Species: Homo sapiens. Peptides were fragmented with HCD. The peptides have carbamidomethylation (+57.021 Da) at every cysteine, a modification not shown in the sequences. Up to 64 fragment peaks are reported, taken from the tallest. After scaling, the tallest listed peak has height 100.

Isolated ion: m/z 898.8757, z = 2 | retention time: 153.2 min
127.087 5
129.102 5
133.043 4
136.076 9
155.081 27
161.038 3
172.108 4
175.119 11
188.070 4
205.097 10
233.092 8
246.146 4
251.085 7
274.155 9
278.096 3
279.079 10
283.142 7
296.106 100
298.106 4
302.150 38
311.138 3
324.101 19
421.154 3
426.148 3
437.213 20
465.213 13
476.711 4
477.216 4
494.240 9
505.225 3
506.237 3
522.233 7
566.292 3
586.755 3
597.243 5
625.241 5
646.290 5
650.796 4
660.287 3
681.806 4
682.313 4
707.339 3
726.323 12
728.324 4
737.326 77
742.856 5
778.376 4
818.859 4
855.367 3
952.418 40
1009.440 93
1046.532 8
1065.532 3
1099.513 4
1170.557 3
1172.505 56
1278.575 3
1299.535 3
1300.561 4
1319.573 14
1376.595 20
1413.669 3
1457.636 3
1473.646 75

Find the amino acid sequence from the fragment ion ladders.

Precursor m/z 898.8757, charge 2+, neutral mass 1795.737 Da.

Reading the y ions from the C-terminus, with water plus a proton (19.018) as the start:
y1 175.119: +156.101 = R
y? 566.292: +391.173 = a gap that this step does not resolve
y? 726.323: +160.031 = C(+57.02)
y? 855.367: +129.044 = E
y? 952.418: +97.051 = P
y? 1009.440: +57.022 = G
y? 1172.505: +163.065 = Y
y? 1319.573: +147.068 = F
y? 1376.595: +57.022 = G
y? 1473.646: +97.051 = P
Subtract the last y ion from the whole peptide (MH+): 323.10 = possibly C(+57.02) + Y (order not shown)

b series | from N-terminus | start H+ (1.007):
b2 324.101: +323.094 = possibly C(+57.02) + Y (order not shown)
b3 421.154: +97.053 = P
b5 625.241: +204.087 = possibly F + G (order not shown)

So far the sequence reads [323.094 Da]PGFYGPEC[391.173 Da]R, with masses in place of the unread parts.

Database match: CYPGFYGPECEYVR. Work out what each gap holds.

C[Carbamidomethyl]Y accounts for the 323.094 gap (calc. 323.094).
EYV accounts for the 391.173 gap (calc. 391.174).
Whole peptide: calculated 1795.733 Da, measured 1795.737.

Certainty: 99%
Peak assignments: y1 at 175.119 | y4 at 566.292 | y5 at 726.323 | y6 at 855.367 | y7 at 952.418 | y7 2+ at 476.711 | y8 at 1009.440 | y8 2+ at 505.225 | y9 at 1172.505 | y9 2+ at 586.755 | y10 at 1319.573 | y10 2+ at 660.287 | y11 at 1376.595 | y12 at 1473.646 | y12 2+ at 737.326 | y13 2+ at 818.859 | b2 at 324.101 | b3 at 421.154 | b5 at 625.241 | y12-H2O 2+ at 728.324 | a1 at 133.043 | a2 at 296.106 | PG-CO internal at 127.087 | PG internal at 155.081 | GF internal at 205.097 | FY-CO internal at 283.142 | PGF internal at 302.150 | FY internal at 311.138 | YPGF internal at 465.213 | PGFYG internal at 522.233 | Y immonium at 136.076 | y7 2+ isotope at 477.216